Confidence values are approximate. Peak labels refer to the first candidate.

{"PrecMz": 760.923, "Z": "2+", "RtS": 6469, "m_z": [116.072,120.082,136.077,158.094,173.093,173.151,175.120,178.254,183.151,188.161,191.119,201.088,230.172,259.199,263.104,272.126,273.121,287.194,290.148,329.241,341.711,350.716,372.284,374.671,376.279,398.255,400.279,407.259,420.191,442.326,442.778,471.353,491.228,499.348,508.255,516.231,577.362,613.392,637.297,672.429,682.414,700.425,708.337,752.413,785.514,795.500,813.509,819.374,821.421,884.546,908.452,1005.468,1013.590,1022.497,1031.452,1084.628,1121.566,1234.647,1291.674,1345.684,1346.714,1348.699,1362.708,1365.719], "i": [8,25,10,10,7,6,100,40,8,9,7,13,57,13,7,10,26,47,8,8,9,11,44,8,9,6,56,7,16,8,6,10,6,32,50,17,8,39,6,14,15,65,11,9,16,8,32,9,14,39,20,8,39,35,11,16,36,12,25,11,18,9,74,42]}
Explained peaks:
- y1, 175.120
- b5, 700.425
- cleaved tag, 230.172
- b2, 400.279
- y4, 508.255
- b1, 287.194
- a2, 372.284
- b4, 613.392
- b8, 1013.590
- b7, 884.546
- y10, 1121.566
- y9, 1022.497
- b6, 813.509
- b3, 499.348
- y2-NH3, 273.121
- imm(F), 120.082
- y8, 908.452
- b11, 1346.714
- b9, 1084.628
- y3-NH3, 420.191
- a6, 785.514
- b5-H2O, 682.414
- y7, 821.421
- a5, 672.429
- internal-AE, 201.088
- a1, 259.199
- y11, 1234.647
- y6, 708.337
- internal-AEA, 272.126
- y1-NH3, 158.094
- a3, 471.353
- precursor-NH3²⁺, 752.413
- y9-NH3, 1005.468
- y2, 290.148
- b6-H2O, 795.500
- internal-AE-CO, 173.093
- internal-FD, 263.104
- y4-NH3, 491.228
- y5, 637.297
Rank 1: (tmt)-GIVNSIAEAFDR
Estimated confidence: 99%
Modifications: a TMT 6/10/11-plex tag on the N-terminus
Elemental formula: C64[13C]4H110N17[15N]O21
Calculated mass: 1519.8197 Da
Share of listed intensity explained: 73%
Cleavages seen: 11 of 11
Source protein: PHP domain protein (Dhaf_3099, B8G061)
Observed mass: 1519.831 Da

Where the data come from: Sample: Desulfitobacterium hafniense DCB-2. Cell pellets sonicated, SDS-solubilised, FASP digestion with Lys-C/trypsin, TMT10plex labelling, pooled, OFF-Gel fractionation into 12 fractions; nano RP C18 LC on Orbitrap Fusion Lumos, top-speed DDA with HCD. The sample: strain: DCB-2; material: cells; extract: OFF-Gel peptide fraction; fraction: 02. Digestion of the proteins employed trypsin. Peptides were fragmented with HCD and the spectra were recorded on Orbitrap Fusion Lumos.